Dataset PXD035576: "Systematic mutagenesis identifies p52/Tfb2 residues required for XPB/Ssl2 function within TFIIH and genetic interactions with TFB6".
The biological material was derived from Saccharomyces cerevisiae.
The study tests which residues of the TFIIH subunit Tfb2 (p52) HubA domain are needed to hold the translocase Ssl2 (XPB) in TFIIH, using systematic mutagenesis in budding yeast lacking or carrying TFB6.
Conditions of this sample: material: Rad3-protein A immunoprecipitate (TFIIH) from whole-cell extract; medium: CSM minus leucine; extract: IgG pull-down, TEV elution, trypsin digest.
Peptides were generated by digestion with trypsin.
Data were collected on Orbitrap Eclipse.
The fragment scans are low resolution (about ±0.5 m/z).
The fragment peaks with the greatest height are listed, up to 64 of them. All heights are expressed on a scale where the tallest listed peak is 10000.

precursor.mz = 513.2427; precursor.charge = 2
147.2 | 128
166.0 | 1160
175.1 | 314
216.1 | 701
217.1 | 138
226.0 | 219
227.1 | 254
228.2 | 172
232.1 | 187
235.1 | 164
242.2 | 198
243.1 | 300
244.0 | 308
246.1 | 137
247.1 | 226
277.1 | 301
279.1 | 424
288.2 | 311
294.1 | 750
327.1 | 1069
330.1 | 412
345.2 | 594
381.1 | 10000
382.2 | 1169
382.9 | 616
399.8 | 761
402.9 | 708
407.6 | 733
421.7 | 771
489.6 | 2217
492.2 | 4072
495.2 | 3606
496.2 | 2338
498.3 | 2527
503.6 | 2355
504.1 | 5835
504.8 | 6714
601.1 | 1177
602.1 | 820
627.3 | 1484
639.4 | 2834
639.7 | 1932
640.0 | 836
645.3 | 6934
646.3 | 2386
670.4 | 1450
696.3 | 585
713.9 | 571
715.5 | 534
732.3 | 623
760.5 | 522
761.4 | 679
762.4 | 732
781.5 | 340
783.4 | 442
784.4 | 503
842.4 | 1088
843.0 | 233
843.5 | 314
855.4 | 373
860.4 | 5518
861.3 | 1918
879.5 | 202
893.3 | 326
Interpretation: IESSVESQF
Probability correct: 0.98
Modifications: none
Theoretical neutral mass: 1024.4713 Da
Intensity explained: 49%
Backbone bonds with an ion: 5 of 8
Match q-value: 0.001
Protein: Small ribosomal subunit protein eS8A (RPS8A, P0CX39)
Measured neutral mass: 1024.471 Da
Residues whose order the peaks leave open: I1-E2, S4-E6
Fragment annotation:
  166.0 y1
  243.1 b2
  277.1 y2-NH3
  294.1 y2
  330.1 b3
  381.1 y3
  382.2 y3 iso1
  498.3 b5-H2O
  504.1 precursor-H2O^2+
  627.3 b6-H2O
  645.3 b6
  646.3 b6 iso1
  696.3 y6
  732.3 b7
  783.4 y7
  842.4 b8-H2O
  860.4 b8
  861.3 b8 iso1